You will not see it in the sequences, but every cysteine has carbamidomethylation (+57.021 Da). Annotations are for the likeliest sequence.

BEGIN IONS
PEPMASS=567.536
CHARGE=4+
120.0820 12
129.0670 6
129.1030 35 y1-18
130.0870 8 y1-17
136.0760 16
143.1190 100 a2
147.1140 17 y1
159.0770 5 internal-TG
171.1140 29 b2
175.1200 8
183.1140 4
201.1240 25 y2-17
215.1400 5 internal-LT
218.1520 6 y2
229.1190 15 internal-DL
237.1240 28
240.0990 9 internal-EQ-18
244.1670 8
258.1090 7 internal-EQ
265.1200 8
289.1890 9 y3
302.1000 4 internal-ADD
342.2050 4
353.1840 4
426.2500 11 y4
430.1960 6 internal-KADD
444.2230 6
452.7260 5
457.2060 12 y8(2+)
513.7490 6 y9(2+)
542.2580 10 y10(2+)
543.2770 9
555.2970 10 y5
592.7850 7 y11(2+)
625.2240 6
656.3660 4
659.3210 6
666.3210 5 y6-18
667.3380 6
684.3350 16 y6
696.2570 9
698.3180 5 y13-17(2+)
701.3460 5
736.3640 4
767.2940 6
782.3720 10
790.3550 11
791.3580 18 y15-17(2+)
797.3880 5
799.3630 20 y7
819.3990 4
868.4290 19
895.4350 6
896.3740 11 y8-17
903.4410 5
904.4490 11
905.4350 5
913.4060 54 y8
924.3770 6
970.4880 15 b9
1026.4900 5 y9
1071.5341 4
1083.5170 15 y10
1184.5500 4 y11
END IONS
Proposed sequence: GLEQLKADDLTGINDEEHAAK [99%]
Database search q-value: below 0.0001; Observed mass: 2266.115 Da

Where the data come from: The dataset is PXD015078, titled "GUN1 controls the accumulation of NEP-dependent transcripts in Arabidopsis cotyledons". Sampled organism(s): Arabidopsis thaliana. Sample details: strain: Col-0; genotype: wild type; material: seedlings (cotyledons); treatment: none (no lincomycin); time: 6 days after sowing; extract: soluble protein fraction. Peptides were generated by digestion with trypsin. MS/MS acquired on Q Exactive.